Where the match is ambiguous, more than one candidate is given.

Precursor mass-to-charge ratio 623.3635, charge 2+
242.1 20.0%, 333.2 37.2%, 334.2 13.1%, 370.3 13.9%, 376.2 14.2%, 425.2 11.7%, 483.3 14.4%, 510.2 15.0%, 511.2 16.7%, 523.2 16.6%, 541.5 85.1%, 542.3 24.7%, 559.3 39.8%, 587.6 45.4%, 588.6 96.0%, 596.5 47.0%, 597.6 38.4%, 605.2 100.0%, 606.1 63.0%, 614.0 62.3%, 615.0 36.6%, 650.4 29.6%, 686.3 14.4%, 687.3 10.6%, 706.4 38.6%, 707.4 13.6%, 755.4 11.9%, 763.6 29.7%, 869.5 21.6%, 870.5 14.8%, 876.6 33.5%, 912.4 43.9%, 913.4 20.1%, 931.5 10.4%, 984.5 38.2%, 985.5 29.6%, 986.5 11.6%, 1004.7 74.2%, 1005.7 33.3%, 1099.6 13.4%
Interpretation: IQQLIS(fo)QFLK [strong, 85%]
Theoretical neutral mass: 1244.7129 Da; Precursor mass error: -0.3 ppm; Share of listed intensity explained: 28%; Cleavages seen: 5 of 9; Source protein: Transcription regulatory protein SNF11 (SNF11, P38956); Species: Saccharomyces cerevisiae; Neutral mass: 1244.712 Da; Order not shown by the fragments: I1-Q2, S6-L9
Peak labels:
b2+: 242.1
b3+: 370.3
b4+: 483.3
b5+: 596.5
parent-H2O++: 614.0
y5+: 650.4
y6+: 763.6
y7+: 876.6
y8+: 1004.7
y8+ 13C: 1005.7
b9+: 1099.6

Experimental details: The sample was sourced from Saccharomyces cerevisiae. Recorded for this sample: material: Snf2-GFP affinity purification; extract: GFP nanobody pull-down, in-gel trypsin digest. The proteins were cleaved with trypsin. MS/MS acquired on Orbitrap Fusion. Low-resolution MS/MS; allow 0.5 m/z on fragment masses.